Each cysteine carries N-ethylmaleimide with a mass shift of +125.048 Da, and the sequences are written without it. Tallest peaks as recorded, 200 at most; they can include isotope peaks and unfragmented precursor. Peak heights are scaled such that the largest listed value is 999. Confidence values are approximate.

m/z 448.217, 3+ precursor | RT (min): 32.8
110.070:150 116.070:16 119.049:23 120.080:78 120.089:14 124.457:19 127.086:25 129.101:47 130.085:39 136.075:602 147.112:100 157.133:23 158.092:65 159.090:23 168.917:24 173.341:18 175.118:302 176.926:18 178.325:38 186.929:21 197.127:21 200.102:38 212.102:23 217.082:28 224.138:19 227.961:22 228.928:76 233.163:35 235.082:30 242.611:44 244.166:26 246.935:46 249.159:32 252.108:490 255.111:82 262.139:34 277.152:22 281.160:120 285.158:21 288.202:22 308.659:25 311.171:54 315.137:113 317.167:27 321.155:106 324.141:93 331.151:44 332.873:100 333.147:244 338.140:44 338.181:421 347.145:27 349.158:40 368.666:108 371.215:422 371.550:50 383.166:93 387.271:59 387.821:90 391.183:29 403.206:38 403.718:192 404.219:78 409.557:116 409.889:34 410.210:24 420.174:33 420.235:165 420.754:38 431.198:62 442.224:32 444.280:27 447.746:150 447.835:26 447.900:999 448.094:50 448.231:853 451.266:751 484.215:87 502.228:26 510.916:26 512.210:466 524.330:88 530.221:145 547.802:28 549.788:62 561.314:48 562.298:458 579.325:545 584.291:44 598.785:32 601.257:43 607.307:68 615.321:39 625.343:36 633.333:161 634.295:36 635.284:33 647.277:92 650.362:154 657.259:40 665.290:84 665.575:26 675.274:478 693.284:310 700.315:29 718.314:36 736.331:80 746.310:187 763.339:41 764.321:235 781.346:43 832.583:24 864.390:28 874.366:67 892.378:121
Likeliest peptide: EDREYAQLYR (0.99)
Modifications: none; Chemical formula: C58H87N17O20; Calculated monoisotopic mass: 1341.6313 Da; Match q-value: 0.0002; Neutral mass: 1341.629 Da; Residues whose order the peaks leave open: R3-E4
Marked peaks:
y3 451.266
Imm-Y 136.075
y4 579.325
b5-H2O 675.274
b4-H2O 512.210
y4-NH3 562.298
y2 338.181
b5 693.284
y1 175.118
b6 764.321
b6-H2O 746.310
y5-NH3 633.333
y5 650.362
b4 530.221
b7 892.378
y2-NH3 321.155
b3-H2O 383.166
a5 665.290
y9++ 607.307
b7-H2O 874.366
y1-NH3 158.092
y8++ 549.788
y4-H2O 561.314
b5-H2O++ 338.140
int(AQ) 200.102
y9-NH3++ 598.785
a2 217.082
a7 864.390
b5++ 347.145
a4 502.228

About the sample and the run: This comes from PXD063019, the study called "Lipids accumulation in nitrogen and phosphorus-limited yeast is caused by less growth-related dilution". Species in the dataset: Yarrowia lipolytica and Rhodotorula toruloides. Sample details: strain: IFO0880; material: cells; method: label-free data-dependent acquisition, Orbitrap Fusion Lumos. Proteins were cut into peptides with trypsin. Fragmentation method: HCD.